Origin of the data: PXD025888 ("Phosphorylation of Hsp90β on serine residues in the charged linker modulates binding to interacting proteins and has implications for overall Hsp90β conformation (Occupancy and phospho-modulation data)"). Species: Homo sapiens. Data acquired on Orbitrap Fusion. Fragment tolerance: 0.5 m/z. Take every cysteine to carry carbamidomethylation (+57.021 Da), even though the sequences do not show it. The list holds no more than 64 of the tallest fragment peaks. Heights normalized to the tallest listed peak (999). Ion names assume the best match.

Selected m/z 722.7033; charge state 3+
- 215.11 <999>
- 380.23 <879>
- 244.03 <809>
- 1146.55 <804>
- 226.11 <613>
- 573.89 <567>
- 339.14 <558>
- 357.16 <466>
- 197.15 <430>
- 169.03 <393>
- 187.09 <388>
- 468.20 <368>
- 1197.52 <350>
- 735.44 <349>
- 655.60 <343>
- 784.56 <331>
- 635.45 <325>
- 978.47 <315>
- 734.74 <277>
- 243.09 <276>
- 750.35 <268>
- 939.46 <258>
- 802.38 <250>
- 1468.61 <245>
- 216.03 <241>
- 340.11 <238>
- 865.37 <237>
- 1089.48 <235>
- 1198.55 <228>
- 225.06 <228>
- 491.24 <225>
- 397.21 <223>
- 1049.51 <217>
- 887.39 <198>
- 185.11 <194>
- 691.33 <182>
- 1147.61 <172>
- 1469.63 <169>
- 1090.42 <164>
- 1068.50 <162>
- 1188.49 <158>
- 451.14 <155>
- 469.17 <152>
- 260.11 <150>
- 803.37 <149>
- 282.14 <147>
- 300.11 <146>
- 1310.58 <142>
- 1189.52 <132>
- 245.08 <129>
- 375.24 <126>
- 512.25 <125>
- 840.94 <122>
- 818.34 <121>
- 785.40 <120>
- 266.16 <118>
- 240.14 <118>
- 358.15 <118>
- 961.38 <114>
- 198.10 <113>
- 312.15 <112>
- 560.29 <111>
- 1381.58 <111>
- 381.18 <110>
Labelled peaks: 380.23 (y3 +PQK[Label:13C(6)15N(2)]); 802.38 (y6 +FFQ); 939.46 (y7 +H); 1068.50 (y8 +E); 1197.52 (y9 +E); 1310.58 (y10 +I); 655.60 (y10++); 1381.58 (y11 +A); 691.33 (y11++); 1468.61 (y12 +S); 734.74 (y12++); 784.56 (y13++ +V); 840.94 (y14++ +L); 243.09 (b2 +EL); 357.16 (b3 +N); 300.11 (b5++ +EL); 266.16 (y2-NH3); 491.24 (y4-NH3); 225.06 (b2-H2O); 339.14 (b3-H2O); 468.20 (b4-H2O); 215.11 (a2); 358.15 (b3 13C); 381.18 (y3 13C); 803.37 (y6 13C); 1198.55 (y9 13C); 1469.63 (y12 13C)
Peptide matches:
  ELNELVSAIEEHFFQPQK[Label:13C(6)15N(2)], 99%
Mods: a heavy SILAC label on K18 | Chemical formula: C92[13C]6H148N22[15N]2O31 | Error: -0.2 ppm | Cleavages seen: 12 of 17 | Organism: Homo sapiens | Precursor neutral mass: 2165.088 Da | Residues whose order the peaks leave open: E1-L2, F13-Q15, P16-K18